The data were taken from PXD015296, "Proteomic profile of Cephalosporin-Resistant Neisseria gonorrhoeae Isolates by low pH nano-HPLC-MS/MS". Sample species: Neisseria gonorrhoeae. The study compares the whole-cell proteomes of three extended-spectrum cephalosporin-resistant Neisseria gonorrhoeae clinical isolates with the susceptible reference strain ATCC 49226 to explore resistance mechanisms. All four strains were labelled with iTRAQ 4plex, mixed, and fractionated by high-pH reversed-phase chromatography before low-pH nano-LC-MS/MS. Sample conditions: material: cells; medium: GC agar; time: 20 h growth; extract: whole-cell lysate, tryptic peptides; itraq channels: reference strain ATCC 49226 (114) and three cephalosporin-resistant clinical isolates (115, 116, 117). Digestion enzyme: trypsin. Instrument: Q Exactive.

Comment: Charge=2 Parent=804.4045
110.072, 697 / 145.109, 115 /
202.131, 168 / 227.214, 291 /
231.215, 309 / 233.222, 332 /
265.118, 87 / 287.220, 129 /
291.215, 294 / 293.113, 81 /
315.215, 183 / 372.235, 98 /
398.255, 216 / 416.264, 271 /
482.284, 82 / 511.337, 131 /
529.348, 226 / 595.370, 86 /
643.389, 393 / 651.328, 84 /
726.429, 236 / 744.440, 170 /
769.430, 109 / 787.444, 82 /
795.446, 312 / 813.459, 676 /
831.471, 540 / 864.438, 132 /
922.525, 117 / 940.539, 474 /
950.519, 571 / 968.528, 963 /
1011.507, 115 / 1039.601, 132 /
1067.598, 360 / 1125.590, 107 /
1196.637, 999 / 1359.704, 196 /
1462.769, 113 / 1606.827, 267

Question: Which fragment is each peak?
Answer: 202.131 (b1 +(+144.10)-G); 315.215 (b2 +I); 416.264 (b3 +T); 529.348 (b4 +I); 643.389 (b5 +N); 744.440 (b6 +T); 831.471 (b7 +S); 968.528 (b8 +H); 1067.598 (b9 +V); 1196.637 (b10 +E); 1359.704 (b11 +Y); 398.255 (b3-H2O); 511.337 (b4-H2O); 726.429 (b6-H2O); 813.459 (b7-H2O); 950.519 (b8-H2O); 287.220 (a2); 940.539 (a8); 1039.601 (a9); 265.118 (internal EY-CO); 293.113 (internal EY); 110.072 (imm. H); 145.109 (whole tag)

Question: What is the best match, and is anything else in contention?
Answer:
1) (+144.10)-GITINTSHVEYET (0.99)

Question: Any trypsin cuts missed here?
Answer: No missed cleavages.

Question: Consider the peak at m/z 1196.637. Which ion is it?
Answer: The peak at m/z 1196.637 is the ion b10, which here means the first 10 residues (GITINTSHVE), charge 1+.